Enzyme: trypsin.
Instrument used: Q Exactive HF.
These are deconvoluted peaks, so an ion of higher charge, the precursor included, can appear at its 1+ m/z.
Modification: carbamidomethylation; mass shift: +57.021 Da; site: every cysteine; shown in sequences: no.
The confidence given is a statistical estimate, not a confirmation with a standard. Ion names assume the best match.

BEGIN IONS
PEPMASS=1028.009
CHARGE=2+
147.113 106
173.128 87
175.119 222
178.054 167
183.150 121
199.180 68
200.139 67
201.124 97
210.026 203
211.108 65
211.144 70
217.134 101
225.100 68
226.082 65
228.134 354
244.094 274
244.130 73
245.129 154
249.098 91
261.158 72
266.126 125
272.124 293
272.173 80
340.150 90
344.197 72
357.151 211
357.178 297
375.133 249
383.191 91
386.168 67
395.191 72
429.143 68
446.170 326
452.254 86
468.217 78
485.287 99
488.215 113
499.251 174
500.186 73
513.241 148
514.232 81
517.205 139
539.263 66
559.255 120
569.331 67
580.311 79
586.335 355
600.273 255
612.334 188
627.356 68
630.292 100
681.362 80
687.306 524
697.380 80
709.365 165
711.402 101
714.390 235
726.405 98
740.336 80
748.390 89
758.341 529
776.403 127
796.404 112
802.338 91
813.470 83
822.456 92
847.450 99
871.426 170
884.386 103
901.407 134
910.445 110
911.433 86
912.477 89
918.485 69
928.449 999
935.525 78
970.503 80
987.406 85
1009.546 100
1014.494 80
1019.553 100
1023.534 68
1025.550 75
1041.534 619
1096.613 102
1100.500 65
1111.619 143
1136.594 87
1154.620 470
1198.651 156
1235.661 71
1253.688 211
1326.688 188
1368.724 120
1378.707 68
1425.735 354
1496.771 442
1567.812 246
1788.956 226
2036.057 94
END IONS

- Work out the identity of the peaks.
  357.151 [y3], 513.241 [y5], 600.273 [y6], 758.341 [y8], 871.426 [y9], 928.449 [y10], 1041.534 [y11], 1154.620 [y12], 1253.688 [y13], 1425.735 [y15], 1496.771 [y16], 1567.812 [y17], 228.134 [b2], 357.178 [b3], 488.215 [b4], 559.255 [b5], 630.292 [b6], 687.306 [b7], 802.338 [b8], 901.407 [b9], 1014.494 [b10], 1368.724 [b14], 740.336 [y8-H2O], 910.445 [y10-H2O], 1136.594 [y12-H2O], 211.108 [b2-NH3], 340.150 [b3-NH3], 884.386 [b9-NH3], 200.139 [a2], 225.100 [int. HS], 226.082 [int. NE-H2O], 244.094 [int. NE], 244.130 [int. SGV], 272.124 [int. GDV], 375.133 [int. NEM], 446.170 [int. NEMA]

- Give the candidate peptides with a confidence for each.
  INEMAAGDVLLGLASSGVHSN
Chance of being right: 0.99

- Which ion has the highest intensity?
  The ion y10 accounts for m/z 928.449: the last 10 residues (GLASSGVHSN), charge 1+.

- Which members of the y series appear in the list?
  y3, y5, y6, y8, y9, y10, y11, y12, y13, y15, y16 and y17.

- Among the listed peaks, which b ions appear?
  b2, b3, b4, b5, b6, b7, b8, b9, b10 and b14.